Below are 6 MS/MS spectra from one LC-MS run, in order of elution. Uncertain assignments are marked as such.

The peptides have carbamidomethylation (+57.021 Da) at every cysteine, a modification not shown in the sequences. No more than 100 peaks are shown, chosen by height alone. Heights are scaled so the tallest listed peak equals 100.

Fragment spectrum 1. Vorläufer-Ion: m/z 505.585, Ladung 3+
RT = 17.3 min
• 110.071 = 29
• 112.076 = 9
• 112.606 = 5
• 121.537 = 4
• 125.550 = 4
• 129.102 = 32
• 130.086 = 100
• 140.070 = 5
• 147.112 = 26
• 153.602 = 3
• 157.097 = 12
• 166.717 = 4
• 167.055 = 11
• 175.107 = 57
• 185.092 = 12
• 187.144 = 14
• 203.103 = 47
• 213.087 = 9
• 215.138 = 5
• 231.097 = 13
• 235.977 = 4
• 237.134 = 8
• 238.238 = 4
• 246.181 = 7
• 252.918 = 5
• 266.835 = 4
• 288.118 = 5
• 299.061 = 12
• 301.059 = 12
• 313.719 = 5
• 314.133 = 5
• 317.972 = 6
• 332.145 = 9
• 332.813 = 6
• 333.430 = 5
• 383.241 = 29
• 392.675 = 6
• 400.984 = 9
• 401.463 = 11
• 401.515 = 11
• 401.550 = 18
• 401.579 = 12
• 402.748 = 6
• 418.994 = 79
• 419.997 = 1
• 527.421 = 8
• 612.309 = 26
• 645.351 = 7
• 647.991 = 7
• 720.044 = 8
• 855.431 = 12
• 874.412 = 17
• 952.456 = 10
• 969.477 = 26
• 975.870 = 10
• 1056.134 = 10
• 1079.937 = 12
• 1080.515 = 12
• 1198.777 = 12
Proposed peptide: TTETLNDKNN(+0.98)HVK (65%); else TTETLNDKN(+0.98)NHVK (35%)
Neutral mass: 1513.733 Da
Peaks accounted for (first sequence):
y1-NH3+ 130.086
a2+ 175.107
b2+ 203.103
y1-H2O+ 129.102
y3+ 383.241
imm H 110.071
y1+ 147.112
y8+ 969.477
y5+ 612.309
int(TL-CO) 187.144
int(TE) 231.097
y7+ 855.431
b2-H2O+ 185.092
y8-NH3+ 952.456
b3+ 332.145
int(TE-H2O) 213.087
int(HV) 237.134
y2+ 246.181
b3-H2O+ 314.133
int(TL) 215.138

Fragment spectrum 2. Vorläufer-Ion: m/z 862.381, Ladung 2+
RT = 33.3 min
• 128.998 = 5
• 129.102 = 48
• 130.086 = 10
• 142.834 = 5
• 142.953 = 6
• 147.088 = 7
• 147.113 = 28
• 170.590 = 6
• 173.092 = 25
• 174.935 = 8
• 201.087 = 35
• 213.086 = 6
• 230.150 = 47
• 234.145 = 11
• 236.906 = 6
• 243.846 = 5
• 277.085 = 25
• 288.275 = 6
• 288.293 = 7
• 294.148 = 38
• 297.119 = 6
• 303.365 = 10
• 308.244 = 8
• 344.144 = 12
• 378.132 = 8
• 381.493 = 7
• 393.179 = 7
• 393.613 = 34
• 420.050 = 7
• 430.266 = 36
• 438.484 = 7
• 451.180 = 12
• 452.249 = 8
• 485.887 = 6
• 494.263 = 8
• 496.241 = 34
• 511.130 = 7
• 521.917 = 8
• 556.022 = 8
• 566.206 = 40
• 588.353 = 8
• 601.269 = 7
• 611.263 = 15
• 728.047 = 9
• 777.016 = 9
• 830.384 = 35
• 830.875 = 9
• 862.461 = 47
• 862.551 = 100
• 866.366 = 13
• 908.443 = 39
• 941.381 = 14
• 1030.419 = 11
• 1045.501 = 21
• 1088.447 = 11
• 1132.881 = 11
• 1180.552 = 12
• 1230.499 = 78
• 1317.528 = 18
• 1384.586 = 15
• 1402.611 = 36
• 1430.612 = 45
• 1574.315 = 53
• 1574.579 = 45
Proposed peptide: AELDDAHNQVDSIM(+15.99)K and a sodium ion in place of a proton (+21.982 Da), position not fixed by the fragments (90%)
Neutral mass: 1722.747 Da
Peaks accounted for:
b11+ 1230.499
y1-H2O+ 129.102
y2-CH4SO+ 230.150
b13+ 1430.612
b5+ 566.206
y2+ 294.148
y4-CH4SO+ 430.266
a13+ 1402.611
b2+ 201.087
p-CH4SO++ 830.384
y1+ 147.113
a2+ 173.092
b12+ 1317.528
b4+ 451.180
y1-NH3+ 130.086
y4+ 494.263

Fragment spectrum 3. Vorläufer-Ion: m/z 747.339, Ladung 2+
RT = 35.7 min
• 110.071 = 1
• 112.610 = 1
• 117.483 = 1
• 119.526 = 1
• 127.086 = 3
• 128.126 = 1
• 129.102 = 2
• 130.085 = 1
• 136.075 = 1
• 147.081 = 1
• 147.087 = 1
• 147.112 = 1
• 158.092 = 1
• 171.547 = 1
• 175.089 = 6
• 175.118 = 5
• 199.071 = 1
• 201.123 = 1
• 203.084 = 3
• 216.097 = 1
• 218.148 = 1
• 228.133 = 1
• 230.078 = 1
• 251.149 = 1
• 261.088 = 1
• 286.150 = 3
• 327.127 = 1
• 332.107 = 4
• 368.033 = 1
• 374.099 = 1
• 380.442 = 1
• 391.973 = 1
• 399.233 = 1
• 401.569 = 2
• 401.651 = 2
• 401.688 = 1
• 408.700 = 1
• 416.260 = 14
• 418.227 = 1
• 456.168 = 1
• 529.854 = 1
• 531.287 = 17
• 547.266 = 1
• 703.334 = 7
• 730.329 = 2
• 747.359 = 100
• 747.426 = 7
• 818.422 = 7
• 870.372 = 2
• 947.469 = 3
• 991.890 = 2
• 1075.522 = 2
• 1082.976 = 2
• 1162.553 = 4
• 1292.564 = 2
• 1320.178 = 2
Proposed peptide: AMESQQ(+0.98)ASLEAEAK (95%)
Share of listed intensity explained: 14% | Neutral mass: 1492.663 Da | Order taken from the database: A1-M2, A7-L9, A11-E12
Peaks accounted for:
y8+ 818.422
a2+ 175.089
y11+ 1162.553
b2+ 203.084
y9+ 947.469
y1-H2O+ 129.102
y10+ 1075.522
y5+ 547.266
y4+ 418.227
y2+ 218.148
y1+ 147.112
y2-NH3+ 201.123
y1-NH3+ 130.085

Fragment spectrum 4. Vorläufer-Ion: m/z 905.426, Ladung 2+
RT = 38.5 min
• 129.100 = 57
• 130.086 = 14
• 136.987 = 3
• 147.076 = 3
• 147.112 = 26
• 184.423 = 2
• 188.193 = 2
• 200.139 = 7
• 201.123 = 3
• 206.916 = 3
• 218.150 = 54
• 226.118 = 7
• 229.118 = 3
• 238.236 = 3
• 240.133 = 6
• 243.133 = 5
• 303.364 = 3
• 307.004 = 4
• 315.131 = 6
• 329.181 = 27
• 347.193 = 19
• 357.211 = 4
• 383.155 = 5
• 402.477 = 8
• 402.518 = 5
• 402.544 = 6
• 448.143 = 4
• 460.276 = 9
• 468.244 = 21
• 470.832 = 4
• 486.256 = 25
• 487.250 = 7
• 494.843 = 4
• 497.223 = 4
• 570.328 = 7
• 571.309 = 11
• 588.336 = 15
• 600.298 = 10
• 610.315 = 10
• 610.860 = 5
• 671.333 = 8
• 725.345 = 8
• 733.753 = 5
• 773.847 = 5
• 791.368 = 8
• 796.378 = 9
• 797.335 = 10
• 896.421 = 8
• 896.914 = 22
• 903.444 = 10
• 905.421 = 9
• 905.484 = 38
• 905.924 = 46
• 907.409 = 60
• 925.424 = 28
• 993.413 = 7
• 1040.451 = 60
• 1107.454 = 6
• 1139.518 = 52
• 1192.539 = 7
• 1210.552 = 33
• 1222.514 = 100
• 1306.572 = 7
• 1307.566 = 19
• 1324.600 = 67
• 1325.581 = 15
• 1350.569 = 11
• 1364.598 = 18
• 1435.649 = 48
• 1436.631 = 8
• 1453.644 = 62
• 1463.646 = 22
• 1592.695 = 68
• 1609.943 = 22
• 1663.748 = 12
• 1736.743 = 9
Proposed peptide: LDKENAVDEADQLEAK, carrying a sodium ion in place of a proton (+21.982 Da) at an undetermined site (90%)
Neutral mass: 1808.837 Da
Peaks accounted for:
b11+ 1222.514
b14+ 1592.695
y12+ 1324.600
y13+ 1453.644
y8-H2O+ 907.409
y9+ 1040.451
y2+ 218.150
y10+ 1139.518
y13-H2O+ 1435.649
y11+ 1210.552
y8+ 925.424
y3-H2O+ 329.181
y1+ 147.112
b4+ 486.256
b13+ 1463.646
p-NH3++ 896.914
b4-H2O+ 468.244
y3+ 347.193
y12-NH3+ 1307.566
y5+ 588.336
y1-NH3+ 130.086
b15+ 1663.748
b12+ 1350.569
y5-NH3+ 571.309
b5+ 600.298
p++ 905.421
y4+ 460.276
y7+ 796.378
y14++ 791.368
y6+ 725.345
y13-NH3+ 1436.631
p-H2O++ 896.421
b6+ 671.333
y12-H2O+ 1306.572
y11-H2O+ 1192.539
y5-H2O+ 570.328
y2-H2O+ 200.139
int(ENA) 315.131
int(LE) 243.133
b3+ 357.211
a2+ 201.123
b2+ 229.118

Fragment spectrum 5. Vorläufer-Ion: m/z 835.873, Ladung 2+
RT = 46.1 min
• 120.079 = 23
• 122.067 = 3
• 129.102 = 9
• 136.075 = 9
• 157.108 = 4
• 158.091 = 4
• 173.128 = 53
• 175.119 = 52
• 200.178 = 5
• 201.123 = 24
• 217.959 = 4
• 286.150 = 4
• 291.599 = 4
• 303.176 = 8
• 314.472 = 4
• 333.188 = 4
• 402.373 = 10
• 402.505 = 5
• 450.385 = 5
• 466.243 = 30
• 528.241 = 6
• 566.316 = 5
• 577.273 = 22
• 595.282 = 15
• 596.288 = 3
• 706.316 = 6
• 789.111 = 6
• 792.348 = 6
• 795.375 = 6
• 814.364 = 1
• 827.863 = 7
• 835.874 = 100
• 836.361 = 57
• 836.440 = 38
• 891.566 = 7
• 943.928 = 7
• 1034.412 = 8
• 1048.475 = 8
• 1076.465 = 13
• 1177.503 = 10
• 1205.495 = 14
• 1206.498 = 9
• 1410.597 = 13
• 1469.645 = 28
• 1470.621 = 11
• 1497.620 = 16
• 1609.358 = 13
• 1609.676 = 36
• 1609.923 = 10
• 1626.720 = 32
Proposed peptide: none found
Neutral mass: 1669.731 Da

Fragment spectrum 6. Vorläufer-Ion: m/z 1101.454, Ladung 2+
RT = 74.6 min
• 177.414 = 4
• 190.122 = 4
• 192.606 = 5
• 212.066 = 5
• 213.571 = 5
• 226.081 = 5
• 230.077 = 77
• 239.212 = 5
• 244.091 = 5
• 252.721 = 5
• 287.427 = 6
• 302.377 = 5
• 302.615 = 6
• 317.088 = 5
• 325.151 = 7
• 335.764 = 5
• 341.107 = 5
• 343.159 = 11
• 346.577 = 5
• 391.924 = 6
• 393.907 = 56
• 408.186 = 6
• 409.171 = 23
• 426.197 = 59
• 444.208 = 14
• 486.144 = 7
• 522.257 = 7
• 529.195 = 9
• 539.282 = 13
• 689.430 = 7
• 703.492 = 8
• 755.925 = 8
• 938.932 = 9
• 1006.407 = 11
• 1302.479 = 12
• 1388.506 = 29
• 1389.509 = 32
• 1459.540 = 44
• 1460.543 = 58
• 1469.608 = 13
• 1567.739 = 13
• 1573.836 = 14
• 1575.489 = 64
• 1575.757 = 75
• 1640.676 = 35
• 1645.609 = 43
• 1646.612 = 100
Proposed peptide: DNLTLWASDQTAEGDVENDS with a sodium ion in place of a proton (+21.982 Da) (unlocalised) (40%)
Neutral mass: 2200.893 Da
Peaks accounted for:
b2+ 230.077
b4-H2O+ 426.197
y14+ 13C 1460.543
y14+ 1459.540
y15+ 1645.609
y13+ 13C 1389.509
y13+ 1388.506
b4+ 444.208
b5-H2O+ 539.282
b3+ 343.159
b3-H2O+ 325.151
y4+ 486.144
b2-H2O+ 212.066

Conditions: Sampled organism(s): Schistosoma mansoni. Recorded for this sample: material: esophageal fragment of adult worm; time: adult, 45 days after mouse infection. The sample was digested using trypsin. Run on Q Exactive HF.